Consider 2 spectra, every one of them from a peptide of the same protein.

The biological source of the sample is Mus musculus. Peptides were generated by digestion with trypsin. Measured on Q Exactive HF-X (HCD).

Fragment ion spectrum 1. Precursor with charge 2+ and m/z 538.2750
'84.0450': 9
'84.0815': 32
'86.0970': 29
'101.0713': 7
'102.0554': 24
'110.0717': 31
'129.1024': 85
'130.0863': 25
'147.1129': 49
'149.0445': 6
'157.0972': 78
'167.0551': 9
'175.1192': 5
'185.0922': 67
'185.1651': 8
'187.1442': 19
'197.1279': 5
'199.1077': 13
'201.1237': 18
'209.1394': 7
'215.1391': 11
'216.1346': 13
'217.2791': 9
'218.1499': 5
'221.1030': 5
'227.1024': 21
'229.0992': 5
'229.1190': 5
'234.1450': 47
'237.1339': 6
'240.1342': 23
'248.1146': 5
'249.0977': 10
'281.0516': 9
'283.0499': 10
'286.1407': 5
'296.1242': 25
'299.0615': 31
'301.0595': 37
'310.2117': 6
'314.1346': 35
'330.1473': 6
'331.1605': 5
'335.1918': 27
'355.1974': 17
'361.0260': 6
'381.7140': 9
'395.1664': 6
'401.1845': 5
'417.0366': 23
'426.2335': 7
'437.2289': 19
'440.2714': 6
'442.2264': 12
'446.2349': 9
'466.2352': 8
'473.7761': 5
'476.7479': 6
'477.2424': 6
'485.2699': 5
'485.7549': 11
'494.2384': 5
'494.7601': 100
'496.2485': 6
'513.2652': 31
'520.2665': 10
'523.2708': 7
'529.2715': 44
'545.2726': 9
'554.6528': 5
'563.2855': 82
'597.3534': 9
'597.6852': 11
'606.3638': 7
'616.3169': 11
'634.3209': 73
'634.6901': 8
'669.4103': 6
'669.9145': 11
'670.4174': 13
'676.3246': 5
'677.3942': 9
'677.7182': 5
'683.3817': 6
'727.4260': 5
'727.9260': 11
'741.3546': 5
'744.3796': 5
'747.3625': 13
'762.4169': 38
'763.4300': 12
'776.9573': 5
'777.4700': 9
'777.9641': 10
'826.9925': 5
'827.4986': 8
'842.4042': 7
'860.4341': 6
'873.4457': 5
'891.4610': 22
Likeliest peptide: SPEKAPMTSK
Confidence: 0.99
Interpreted peaks: 84.0450 is imm E-H2O; 84.0815 is imm K-NH3; 102.0554 is imm E; 129.1024 is y1-H2O; 130.0863 is y1-NH3; 147.1129 is y1; 157.0972 is a2; 185.0922 is b2; 199.1077 is internal PE-CO; 216.1346 is y2-H2O; 227.1024 is internal PE; 229.0992 is internal PM; 234.1450 is y2; 286.1407 is a3; 296.1242 is b3-H2O; 314.1346 is b3; 330.1473 is internal PMT; 335.1918 is y3; 355.1974 is internal PEK; 381.7140 is y7++; 401.1845 is internal APMT; 426.2335 is internal PEKA; 437.2289 is y8-H2O++; 442.2264 is b4; 446.2349 is y8++; 466.2352 is y4; 485.2699 is a5; 485.7549 is y9-H2O++; 494.7601 is y9++; 513.2652 is b5; 529.2715 is precursor-H2O++; 545.2726 is y5-H2O; 563.2855 is y5; 616.3169 is y6-H2O; 634.3209 is y6; 741.3546 is b7; 762.4169 is y7; 842.4042 is b8; 873.4457 is y8-H2O; 891.4610 is y8

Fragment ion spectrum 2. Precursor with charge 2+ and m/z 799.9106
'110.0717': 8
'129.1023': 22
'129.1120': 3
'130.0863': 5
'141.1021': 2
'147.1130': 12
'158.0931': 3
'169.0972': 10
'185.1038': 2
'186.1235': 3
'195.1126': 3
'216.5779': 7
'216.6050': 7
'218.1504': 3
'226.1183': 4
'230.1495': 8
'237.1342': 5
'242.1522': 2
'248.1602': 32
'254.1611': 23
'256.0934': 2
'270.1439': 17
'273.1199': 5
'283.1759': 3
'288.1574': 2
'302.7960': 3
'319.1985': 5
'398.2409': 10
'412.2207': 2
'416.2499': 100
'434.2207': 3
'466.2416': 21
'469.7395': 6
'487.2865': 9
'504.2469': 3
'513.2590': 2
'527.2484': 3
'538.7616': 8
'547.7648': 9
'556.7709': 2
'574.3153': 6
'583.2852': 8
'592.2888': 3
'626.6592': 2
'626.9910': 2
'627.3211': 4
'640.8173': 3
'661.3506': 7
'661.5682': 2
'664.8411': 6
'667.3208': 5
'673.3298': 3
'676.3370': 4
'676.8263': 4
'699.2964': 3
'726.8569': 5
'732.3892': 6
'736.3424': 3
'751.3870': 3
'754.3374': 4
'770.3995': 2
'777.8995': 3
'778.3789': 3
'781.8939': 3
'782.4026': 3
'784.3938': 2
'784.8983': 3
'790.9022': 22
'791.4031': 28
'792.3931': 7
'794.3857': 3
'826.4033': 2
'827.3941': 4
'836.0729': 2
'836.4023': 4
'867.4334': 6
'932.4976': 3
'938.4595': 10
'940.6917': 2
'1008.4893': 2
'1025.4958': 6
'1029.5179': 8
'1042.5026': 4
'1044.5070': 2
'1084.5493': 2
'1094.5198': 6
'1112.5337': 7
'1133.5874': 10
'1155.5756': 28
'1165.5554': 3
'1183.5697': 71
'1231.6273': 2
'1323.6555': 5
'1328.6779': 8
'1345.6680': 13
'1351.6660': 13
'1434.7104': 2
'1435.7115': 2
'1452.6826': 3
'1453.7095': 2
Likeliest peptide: PRPDSNSLASSAPATK
Confidence: 0.99
Interpreted peaks: 129.1023 is y1-H2O; 129.1120 is imm R; 130.0863 is y1-NH3; 141.1021 is internal AP-CO; 147.1130 is y1; 169.0972 is internal AP; 230.1495 is y2-H2O; 237.1342 is b2-NH3; 248.1602 is y2; 254.1611 is b2; 270.1439 is internal PAT; 319.1985 is y3; 398.2409 is y4-H2O; 416.2499 is y4; 434.2207 is b8++; 466.2416 is b4; 469.7395 is b9++; 487.2865 is y5; 504.2469 is b10-H2O++; 513.2590 is b10++; 547.7648 is b11-H2O++; 556.7709 is b11++; 574.3153 is y6; 583.2852 is b12-H2O++; 592.2888 is b12++; 640.8173 is b13++; 661.3506 is y7; 667.3208 is b6; 673.3298 is y14++; 676.3370 is b14++; 726.8569 is b15++; 732.3892 is y8; 736.3424 is b7-H2O; 751.3870 is y15++; 754.3374 is b7; 790.9022 is precursor-H2O++; 791.4031 is precursor-NH3++; 867.4334 is b8; 932.4976 is y10; 938.4595 is b9; 1008.4893 is b10-NH3; 1025.4958 is b10; 1029.5179 is y11-NH3; 1094.5198 is b11-H2O; 1112.5337 is b11; 1133.5874 is y12; 1155.5756 is a12; 1165.5554 is b12-H2O; 1183.5697 is b12; 1345.6680 is y14; 1351.6660 is b14; 1434.7104 is b15-H2O; 1435.7115 is b15-H2O iso1

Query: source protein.
Treacle protein (Tcof1, O08784).

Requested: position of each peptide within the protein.
PRPDSNSLASSAPATK (1067-1082), SPEKAPMTSK (1216-1225).

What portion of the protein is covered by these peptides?
In residues: 26 of 1320, or 2%.